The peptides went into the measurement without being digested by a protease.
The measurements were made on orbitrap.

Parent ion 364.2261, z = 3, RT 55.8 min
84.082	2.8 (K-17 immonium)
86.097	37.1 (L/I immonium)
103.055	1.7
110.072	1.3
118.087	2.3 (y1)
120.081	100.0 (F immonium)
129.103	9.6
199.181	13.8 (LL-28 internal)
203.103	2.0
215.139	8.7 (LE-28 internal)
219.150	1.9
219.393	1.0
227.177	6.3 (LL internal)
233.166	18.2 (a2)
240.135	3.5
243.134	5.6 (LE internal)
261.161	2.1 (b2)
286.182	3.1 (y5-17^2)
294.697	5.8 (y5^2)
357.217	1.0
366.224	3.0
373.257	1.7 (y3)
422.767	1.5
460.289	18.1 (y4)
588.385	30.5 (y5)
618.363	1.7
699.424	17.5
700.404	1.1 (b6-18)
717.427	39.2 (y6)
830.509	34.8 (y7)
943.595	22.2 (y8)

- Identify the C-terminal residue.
  Valine (V)

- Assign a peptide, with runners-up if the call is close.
  FLLEKSRVV, 0.99